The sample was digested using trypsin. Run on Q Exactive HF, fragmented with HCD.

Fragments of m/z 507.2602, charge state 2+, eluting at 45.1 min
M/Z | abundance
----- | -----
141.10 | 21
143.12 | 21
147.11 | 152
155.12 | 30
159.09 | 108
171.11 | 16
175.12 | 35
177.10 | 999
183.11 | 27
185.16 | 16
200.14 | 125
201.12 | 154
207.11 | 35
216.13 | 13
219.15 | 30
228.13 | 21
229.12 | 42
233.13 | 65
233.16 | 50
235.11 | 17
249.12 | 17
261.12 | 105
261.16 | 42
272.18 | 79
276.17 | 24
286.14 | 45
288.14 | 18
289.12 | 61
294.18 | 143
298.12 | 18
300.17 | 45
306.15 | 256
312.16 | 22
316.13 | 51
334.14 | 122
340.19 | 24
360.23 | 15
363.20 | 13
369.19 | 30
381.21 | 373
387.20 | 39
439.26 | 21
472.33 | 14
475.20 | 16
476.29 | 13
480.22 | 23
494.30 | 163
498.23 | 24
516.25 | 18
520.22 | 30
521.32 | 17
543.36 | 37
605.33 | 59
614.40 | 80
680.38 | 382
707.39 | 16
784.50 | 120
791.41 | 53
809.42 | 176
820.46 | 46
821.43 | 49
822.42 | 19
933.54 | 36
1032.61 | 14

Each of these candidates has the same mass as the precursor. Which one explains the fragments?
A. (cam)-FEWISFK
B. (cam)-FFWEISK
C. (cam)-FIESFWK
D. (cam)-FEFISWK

A.

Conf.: 85%
Fragment matches: y1 at 147.11, y2 at 294.18, y3 at 381.21, y4 at 494.30, y5 at 680.38, y6 at 809.42, b2 at 334.14, b3 at 520.22, y2-18 at 276.17, y3-18 at 363.20, y4-18 at 476.29, y6-18 at 791.41, b2-18 at 316.13, a1 at 177.10, a2 at 306.15, int IS-18 at 183.11, int IS at 201.12, int SF-28 at 207.11, int SF at 235.11, int WI-28 at 272.18, int WI at 300.17, int WIS-18 at 369.19, int WIS at 387.20, int EWIS at 516.25, immonium W at 159.09